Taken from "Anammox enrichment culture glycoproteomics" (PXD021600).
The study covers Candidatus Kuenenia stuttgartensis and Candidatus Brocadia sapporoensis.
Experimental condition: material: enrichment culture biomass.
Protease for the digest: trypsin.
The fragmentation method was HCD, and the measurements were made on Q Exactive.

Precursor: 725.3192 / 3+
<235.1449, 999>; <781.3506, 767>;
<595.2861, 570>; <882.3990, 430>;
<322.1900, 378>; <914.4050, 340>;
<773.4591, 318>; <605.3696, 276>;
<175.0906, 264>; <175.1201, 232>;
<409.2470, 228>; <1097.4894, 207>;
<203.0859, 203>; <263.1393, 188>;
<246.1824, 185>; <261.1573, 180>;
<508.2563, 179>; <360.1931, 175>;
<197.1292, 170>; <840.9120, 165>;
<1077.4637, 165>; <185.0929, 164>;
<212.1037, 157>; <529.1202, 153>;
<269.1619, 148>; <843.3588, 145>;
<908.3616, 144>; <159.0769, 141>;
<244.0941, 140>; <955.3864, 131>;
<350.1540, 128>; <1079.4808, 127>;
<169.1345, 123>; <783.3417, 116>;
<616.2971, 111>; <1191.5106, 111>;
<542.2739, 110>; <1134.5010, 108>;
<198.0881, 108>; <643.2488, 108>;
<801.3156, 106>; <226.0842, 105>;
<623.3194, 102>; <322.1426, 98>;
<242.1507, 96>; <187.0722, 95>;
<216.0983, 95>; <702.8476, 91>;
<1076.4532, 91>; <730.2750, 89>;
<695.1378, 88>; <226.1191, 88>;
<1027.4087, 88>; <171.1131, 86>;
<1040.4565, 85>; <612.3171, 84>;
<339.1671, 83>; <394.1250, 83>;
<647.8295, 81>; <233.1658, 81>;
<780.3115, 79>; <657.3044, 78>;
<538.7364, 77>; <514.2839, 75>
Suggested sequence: IGAYHDGEAYGGTTGESGEFR
Estimated confidence: very high
Cleavages seen: 16 of 20 | Measured neutral mass: 2172.936 Da | Stretches of unproven order: I1-G2, Y4-H5, G7-E8, G15-E16
Fragment assignments: 175.12 [y1], 322.19 [y2], 226.12 [y3²⁺], 508.26 [y4], 595.29 [y5], 781.35 [y7], 882.40 [y8], 1040.46 [y10], 1097.49 [y11], 171.11 [b2], 242.15 [b3], 542.27 [b5], 657.30 [b6], 843.36 [b8], 914.41 [b9], 1077.46 [b10], 1134.50 [b11], 1191.51 [b12], 1079.48 [y11-H2O], 198.09 [GGT-H2O internal], 216.10 [GGT internal]